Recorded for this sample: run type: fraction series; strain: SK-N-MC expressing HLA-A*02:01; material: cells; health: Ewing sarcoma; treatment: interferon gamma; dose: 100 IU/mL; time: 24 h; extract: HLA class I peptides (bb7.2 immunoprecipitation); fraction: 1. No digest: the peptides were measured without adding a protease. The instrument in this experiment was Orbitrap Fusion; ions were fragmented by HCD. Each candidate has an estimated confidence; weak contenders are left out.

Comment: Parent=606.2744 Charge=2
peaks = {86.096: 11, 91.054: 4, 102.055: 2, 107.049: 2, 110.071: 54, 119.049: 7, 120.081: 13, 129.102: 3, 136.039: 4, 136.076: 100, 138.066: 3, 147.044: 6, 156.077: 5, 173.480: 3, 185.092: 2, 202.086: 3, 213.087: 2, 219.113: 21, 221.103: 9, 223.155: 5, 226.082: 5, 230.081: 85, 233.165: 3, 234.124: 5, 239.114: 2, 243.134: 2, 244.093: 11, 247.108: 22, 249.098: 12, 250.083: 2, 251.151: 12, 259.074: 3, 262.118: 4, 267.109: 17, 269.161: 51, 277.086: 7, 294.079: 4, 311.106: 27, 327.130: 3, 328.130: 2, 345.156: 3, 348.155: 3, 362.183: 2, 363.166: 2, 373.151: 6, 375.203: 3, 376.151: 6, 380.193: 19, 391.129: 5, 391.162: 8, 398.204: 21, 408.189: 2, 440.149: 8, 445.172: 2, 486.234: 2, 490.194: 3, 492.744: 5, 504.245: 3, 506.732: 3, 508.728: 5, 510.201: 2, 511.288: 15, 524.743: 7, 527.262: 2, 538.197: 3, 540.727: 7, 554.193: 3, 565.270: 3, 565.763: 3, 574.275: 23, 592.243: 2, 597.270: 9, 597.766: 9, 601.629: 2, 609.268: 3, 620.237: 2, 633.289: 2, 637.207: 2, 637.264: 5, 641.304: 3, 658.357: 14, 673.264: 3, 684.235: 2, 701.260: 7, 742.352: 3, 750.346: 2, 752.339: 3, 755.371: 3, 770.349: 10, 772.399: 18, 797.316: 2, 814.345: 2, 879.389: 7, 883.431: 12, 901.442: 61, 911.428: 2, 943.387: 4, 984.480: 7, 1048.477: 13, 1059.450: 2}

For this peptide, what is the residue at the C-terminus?
Leucine or isoleucine, i.e. L/I.

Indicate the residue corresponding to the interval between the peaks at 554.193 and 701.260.
Measured gap 147.067 versus residue mass 147.068: a match to phenylalanine (F).

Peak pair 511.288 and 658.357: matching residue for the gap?
A gap of 147.069 fits phenylalanine (F), residue mass 147.068.

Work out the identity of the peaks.
- 269.161: y2 +HL
- 398.204: y3 +E
- 511.288: y4 +I
- 658.357: y5 +F
- 772.399: y6 +N
- 901.442: y7 +E
- 1048.477: y8 +M(ox)
- 524.743: y8^2+
- 311.106: b2 +YM(ox)
- 440.149: b3 +E
- 554.193: b4 +N
- 701.260: b5 +F
- 814.345: b6 +I
- 943.387: b7 +E
- 540.727: b8^2+ +H
- 251.151: y2-H2O
- 380.193: y3-H2O
- 755.371: y6-NH3
- 883.431: y7-H2O
- 984.480: y8-CH4SO
- 492.744: y8-CH4SO^2+
- 247.108: b2-CH4SO
- 376.151: b3-CH4SO
- 490.194: b4-CH4SO
- 637.264: b5-CH4SO
- 684.235: b5-NH3
- 750.346: b6-CH4SO
- 797.316: b6-NH3
- 879.389: b7-CH4SO
- 673.264: a5
- 574.275: parent-CH4SO^2+
- 597.270: parent-H2O^2+
- 597.766: parent-NH3^2+
- 226.082: internal EN-H2O
- 234.124: internal NF-CO
- 239.114: internal EH-CO
- 243.134: internal IE
- 244.093: internal EN
- 249.098: internal EH-H2O
- 259.074: internal M(ox)E-H2O
- 262.118: internal NF
- 267.109: internal EH
- 277.086: internal M(ox)E
- 373.151: internal ENF-H2O
- 375.203: internal NFI
- 391.129: internal M(ox)EN
- 391.162: internal ENF
- 504.245: internal ENFI
- 527.262: internal FIEH
- 538.197: internal M(ox)ENF
- 86.096: Imm-L/I
- 102.055: Imm-E
- 110.071: Imm-H
- 120.081: Imm-F
- 136.076: Imm-Y

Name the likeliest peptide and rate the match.
YM(ox)ENFIEHL
Match probability: 0.99

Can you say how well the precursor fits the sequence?
Calculation gives m/z 606.2737, hence an error of +1.1 ppm.

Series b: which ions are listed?
b2, b3, b4, b5, b6, b7 and b8.